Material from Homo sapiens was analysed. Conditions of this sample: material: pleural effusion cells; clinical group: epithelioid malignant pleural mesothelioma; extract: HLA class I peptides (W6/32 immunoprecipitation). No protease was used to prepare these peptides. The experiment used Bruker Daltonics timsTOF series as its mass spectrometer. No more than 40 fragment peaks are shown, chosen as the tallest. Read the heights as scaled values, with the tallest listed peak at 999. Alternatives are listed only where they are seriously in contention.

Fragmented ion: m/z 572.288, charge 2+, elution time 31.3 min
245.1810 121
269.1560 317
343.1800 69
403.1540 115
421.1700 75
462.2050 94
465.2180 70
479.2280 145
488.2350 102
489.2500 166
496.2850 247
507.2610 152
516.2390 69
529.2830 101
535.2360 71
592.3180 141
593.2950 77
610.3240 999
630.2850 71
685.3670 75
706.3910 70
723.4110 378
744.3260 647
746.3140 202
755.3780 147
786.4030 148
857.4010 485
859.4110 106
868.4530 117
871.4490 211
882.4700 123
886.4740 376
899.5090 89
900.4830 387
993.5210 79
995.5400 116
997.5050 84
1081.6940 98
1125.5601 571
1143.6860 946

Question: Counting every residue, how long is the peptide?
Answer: Its length is 9 residues.

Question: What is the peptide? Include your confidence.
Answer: QEYINNIHL
Estimated confidence: confident

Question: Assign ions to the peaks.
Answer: 269.16 = y2 | 421.17 = b3 | 479.23 = internal-NNIH | 496.29 = y4 | 516.24 = b4-H2O | 593.30 = y5-NH3 | 610.32 = y5 | 630.29 = b5-H2O | 706.39 = y6-NH3 | 723.41 = y6 | 744.33 = b6-H2O | 886.47 = y7 | 997.51 = y8-H2O

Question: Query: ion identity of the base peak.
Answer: You are looking at y5 at m/z 610.3240, which corresponds to the last 5 residues (NNIHL), charge 1+.